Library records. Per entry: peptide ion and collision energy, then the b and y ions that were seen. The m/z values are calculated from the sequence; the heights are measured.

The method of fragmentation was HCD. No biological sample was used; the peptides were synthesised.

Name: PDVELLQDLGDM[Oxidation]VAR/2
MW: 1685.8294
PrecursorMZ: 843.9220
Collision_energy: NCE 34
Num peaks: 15
175.119 42 y1
213.087 100 b2
312.155 79 b3
441.198 85 b4
492.260 12 y4
554.282 44 b5
664.308 24 y6
667.366 8 b6
777.392 17 y7
795.425 8 b7
892.419 28 y8
1020.478 42 y9
1133.562 35 y10
1246.646 17 y11
1375.689 9 y12

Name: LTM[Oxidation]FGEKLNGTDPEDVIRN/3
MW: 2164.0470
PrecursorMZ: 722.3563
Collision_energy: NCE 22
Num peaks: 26
133.061 6 y1
215.139 23 b2
289.162 8 y2
362.174 12 b3
402.246 9 y3
421.722 100 y7++
468.747 2 b8++
479.235 19 y8++
501.314 7 y4
509.243 8 b4
529.759 3 y9++
558.270 2 y10++
566.264 3 b5
616.341 13 y5
662.316 14 b12++
745.384 7 y6
823.402 5 b7
828.913 5 y15++
842.437 68 y7
902.447 9 y16++
936.486 12 b8
957.464 11 y8
975.965 8 y17++
1058.511 3 y9
1115.533 9 y10
1323.625 3 b12

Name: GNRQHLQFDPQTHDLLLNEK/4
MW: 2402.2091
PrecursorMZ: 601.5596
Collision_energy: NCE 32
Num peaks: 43
147.113 37 y1
276.155 14 y2
297.149 27 b5++
328.173 7 b3
353.691 37 b6++
390.198 19 y3
404.219 3 y10+++
417.720 53 b7++
456.231 8 b4
491.272 21 y8++
503.282 18 y4
520.587 6 b13+++
541.796 9 y9++
548.768 100 b9++
558.929 59 b14+++
593.290 62 b5
596.624 45 b15+++
597.294 68 b10++
605.825 8 y10++
616.366 16 y5
634.319 20 b16+++
654.351 81 y11++
661.323 15 b11++
706.374 25 b6
710.028 7 b18+++
711.847 17 b12++
711.865 17 y12++
729.451 14 y6
780.377 4 b13++
785.399 16 y13++
834.433 6 b7
837.890 6 b14++
844.477 33 y7
849.428 7 y14++
894.432 30 b15++
905.970 7 y15++
950.974 11 b16++
981.536 16 y8
1007.516 19 b17++
1064.538 4 b18++
1082.584 10 y9
1096.528 20 b9
1307.695 3 y11